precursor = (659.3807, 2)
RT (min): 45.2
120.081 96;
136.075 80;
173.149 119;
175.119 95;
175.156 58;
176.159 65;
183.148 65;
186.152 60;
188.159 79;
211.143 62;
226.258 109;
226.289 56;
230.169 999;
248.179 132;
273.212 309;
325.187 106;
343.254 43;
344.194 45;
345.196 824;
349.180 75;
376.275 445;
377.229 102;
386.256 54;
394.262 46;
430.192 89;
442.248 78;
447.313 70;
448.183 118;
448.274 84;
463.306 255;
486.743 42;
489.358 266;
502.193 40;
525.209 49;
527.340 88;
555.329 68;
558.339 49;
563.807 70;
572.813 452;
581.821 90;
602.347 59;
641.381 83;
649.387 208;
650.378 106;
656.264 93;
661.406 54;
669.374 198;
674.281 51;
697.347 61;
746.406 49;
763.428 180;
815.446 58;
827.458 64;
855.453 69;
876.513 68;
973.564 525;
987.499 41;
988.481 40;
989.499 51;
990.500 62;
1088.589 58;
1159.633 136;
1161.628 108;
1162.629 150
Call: [TMT6plex]-DPLNWSK[TMT6plex]
Confidence: very high
Could also be: none close
Mods: a TMT 6/10/11-plex tag on the N-terminus and a TMT 6/10/11-plex tag on K7 | Molecular formula: C55[13C]8H98N12[15N]2O16 | Calculated monoisotopic mass: 1316.7494 Da | Error: -2.0 ppm | Backbone bonds with an ion: 6 of 6 | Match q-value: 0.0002 | Source protein: Elongator complex protein 5 (ELP5, Q8TE02) | Location: 72-78 | Organism: Homo sapiens | Measured neutral mass: 1316.747 Da | Residues whose order the peaks leave open: none
Explained peaks: 230.169 = whole tag | 325.187 = internal PLN | 345.196 = b1 | 376.275 = y1 | 442.248 = b2 | 463.306 = y2 | 527.340 = a3 | 555.329 = b3 | 641.381 = a4 | 649.387 = y3 | 650.378 = precursor-H2O++ | 669.374 = b4 | 746.406 = y4-NH3 | 763.428 = y4 | 827.458 = a5 | 855.453 = b5 | 876.513 = y5 | 973.564 = y6

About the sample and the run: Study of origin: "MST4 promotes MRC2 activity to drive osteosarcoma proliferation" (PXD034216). Taxon: Homo sapiens. Recorded for this sample: strain: SaOS-2; material: osteosarcoma cells; tmt mix: MST4 overexpression and empty vector control, three replicates each. Proteins were proteolysed with trypsin. Spectra from Orbitrap Fusion, fragmentation method HCD.